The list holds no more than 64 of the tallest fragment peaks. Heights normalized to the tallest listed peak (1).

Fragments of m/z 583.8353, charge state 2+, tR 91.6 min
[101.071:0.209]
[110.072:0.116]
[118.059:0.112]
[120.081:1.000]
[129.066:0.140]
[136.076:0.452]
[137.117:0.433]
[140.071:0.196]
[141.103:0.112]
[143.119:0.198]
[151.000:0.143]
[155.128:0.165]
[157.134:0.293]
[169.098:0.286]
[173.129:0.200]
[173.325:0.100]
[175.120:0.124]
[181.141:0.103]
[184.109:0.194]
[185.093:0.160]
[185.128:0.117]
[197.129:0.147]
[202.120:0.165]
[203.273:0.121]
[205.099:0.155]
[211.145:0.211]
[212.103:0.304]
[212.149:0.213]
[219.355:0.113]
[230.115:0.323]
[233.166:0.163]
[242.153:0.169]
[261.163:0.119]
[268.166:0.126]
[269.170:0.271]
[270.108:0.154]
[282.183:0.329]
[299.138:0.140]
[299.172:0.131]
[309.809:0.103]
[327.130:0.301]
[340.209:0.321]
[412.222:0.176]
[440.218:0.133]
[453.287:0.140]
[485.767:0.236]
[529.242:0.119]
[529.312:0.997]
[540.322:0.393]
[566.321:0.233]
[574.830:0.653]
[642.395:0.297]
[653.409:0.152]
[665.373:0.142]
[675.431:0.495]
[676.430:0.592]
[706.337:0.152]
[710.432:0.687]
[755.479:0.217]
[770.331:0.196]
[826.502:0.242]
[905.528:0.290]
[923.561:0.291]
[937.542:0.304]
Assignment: QTGGLGISIAGGK[+8.0142]
Match confidence: 0.99
Mods: a heavy SILAC label on K13
Chemical formula: C43[13C]6H87N13[15N]2O17
Precursor error: +1.2 ppm
Bonds covered: 9 of 12
Species: Homo sapiens
Observed mass: 1165.656 Da
Order taken from the database: Q1-T2, G3-L5
Fragment annotation: 155.13 -> y1 | 212.15 -> y2 | 269.17 -> y3 | 340.21 -> y4 | 453.29 -> y5 | 540.32 -> y6 | 653.41 -> y7 | 710.43 -> y8 | 230.12 -> b2 | 137.12 -> y1-H2O | 212.10 -> b2-H2O | 270.11 -> b3-NH3 | 327.13 -> b4-NH3 | 440.22 -> b5-NH3 | 101.07 -> a1 | 202.12 -> a2 | 574.83 -> prec-H2O²⁺ | 242.15 -> internal-IAG | 299.17 -> internal-IAGG

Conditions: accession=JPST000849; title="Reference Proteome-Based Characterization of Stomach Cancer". Taxonomy: Homo sapiens. Recorded for this sample: strain: MKN-74; material: cells; health: stomach cancer; fraction: fraction 7. Cleavage enzyme: trypsin. The spectra come from Q Exactive, and fragmentation was by HCD.